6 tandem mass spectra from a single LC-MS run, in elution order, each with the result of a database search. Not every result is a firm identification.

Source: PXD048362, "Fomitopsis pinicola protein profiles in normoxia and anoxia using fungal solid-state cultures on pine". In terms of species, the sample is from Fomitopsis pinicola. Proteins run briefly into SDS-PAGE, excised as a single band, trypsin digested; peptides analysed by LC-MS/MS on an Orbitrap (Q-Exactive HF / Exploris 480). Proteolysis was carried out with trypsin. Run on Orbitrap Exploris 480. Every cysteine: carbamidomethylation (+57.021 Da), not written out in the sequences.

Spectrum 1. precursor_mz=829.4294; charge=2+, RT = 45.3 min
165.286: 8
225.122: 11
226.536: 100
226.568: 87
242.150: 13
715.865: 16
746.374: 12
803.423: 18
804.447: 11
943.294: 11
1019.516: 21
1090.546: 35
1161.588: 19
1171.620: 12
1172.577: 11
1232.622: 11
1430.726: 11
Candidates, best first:
1. LNPTAAATDSVNLQSR [90%]
Modified residues: none
Molecular formula: C68H116N22O26
Share of listed intensity explained: 28%
Neutral mass: 1656.844 Da
Stretches of unproven order: L1-N2, P3-T4, T8-R16
Matched peaks: 1090.546 is y10; 1019.516 is y9; 1161.588 is y11; 715.865 is y14^2+; 1232.622 is y12; 1430.726 is y14

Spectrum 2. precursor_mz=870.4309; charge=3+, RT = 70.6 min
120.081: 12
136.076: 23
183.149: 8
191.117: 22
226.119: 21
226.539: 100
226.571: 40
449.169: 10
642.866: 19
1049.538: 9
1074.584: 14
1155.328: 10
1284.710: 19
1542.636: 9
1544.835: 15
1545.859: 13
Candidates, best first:
1. AFDDPQVEYPYPIGSAQVKDIEK [60%]
Neutral mass: 2608.271 Da
Matched peaks: 136.076 is imm Y; 191.117 is a2; 1284.710 is y12; 642.866 is y12^2+; 1544.835 is y14; 1074.584 is y10; 120.081 is imm F; 449.169 is b4

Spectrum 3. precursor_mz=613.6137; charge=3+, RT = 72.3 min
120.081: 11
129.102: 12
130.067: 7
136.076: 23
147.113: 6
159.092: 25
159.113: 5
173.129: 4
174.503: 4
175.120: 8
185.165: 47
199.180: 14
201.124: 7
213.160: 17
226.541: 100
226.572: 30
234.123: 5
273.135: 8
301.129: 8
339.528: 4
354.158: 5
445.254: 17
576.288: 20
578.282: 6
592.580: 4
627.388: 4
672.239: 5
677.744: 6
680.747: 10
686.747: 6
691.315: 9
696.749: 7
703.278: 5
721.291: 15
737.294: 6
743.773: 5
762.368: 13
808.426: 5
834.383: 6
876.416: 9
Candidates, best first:
1. HYAAYDLENWMGNVR [99%]
Modified residues: none
Molecular formula: C82H115N23O24S
Share of listed intensity explained: 32%
Neutral mass: 1837.819 Da
Stretches of unproven order: H1-Y2, A3-D6, G12-V14
Matched peaks: 159.092 is imm W; 136.076 is imm Y; 576.288 is y5; 445.254 is y4; 721.291 is b6; 762.368 is y6; 876.416 is y7; 301.129 is b2; 273.135 is a2; 175.120 is y1; 834.383 is b7; 354.158 is b3-H2O; 703.278 is b6-H2O

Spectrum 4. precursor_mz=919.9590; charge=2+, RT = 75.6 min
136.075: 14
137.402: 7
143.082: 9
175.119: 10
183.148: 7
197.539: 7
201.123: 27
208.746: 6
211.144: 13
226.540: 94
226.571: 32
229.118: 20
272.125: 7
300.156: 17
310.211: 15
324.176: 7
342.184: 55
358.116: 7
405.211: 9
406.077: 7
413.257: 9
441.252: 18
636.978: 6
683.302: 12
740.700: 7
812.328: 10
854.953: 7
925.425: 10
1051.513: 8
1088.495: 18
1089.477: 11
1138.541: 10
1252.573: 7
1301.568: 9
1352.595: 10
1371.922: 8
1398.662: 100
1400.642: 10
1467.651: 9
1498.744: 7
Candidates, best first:
1. MPIVPYSGATSLEGNFR [90%]
Modified residues: none
Molecular formula: C82H127N21O25S
Share of listed intensity explained: 38%
Neutral mass: 1837.903 Da
Stretches of unproven order: M1-I3, P5-Y6, G8-F16
Matched peaks: 1398.662 is y13; 342.184 is b3; 441.252 is b4; 310.211 is internal PIV; 136.075 is imm Y; 175.119 is y1; 1138.541 is y11; 413.257 is a4; 1051.513 is y10; 324.176 is b3-H2O
Likely interfering peptide: DIAADTYYLEYDTER (2+), giving 229.118 is b2; 300.156 is b3; 405.211 is y3; 683.302 is y5; 925.425 is y7; 1352.595 is y10

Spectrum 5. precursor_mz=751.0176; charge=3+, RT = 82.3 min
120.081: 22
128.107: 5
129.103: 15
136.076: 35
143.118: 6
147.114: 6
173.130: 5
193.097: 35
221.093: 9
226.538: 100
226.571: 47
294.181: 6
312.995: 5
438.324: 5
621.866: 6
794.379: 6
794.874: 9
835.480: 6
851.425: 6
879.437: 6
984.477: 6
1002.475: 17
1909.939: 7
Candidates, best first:
1. GYDSAGIGIDGDKPGEMFFFK [90%]
Modified residues: none
Molecular formula: C103H147N23O32S
Share of listed intensity explained: 47%
Neutral mass: 2250.031 Da
Stretches of unproven order: G1-Y2, D3-A5, G6-I7, G8-K13, P14-F19
Matched peaks: 193.097 is a2; 136.076 is imm Y; 120.081 is imm F; 1002.475 is y8; 129.103 is y1-H2O; 794.874 is y14^2+ isotope; 221.093 is b2; 294.181 is y2; 794.379 is y14^2+; 984.477 is y8-H2O; 147.114 is y1; 879.437 is y16^2+

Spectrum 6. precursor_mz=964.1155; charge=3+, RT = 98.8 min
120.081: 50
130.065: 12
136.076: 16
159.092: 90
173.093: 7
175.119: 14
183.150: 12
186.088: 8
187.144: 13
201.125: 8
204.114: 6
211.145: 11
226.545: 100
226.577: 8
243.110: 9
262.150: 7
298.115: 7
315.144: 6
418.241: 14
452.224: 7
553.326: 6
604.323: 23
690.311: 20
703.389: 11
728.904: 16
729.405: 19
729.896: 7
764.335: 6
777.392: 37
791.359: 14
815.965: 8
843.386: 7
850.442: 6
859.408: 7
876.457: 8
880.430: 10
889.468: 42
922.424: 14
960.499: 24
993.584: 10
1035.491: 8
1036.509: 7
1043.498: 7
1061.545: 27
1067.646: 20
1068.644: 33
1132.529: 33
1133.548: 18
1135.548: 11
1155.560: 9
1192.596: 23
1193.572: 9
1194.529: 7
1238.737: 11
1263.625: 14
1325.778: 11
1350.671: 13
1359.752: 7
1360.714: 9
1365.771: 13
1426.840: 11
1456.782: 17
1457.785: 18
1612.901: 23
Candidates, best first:
1. TLPEQFSADSTFTWFPLMTPEAMDK [60%]
Neutral mass: 2889.325 Da
Matched peaks: 159.092 is imm W; 120.081 is imm F; 1132.529 is y10; 690.311 is y6; 791.359 is y7; 187.144 is a2; 1035.491 is y9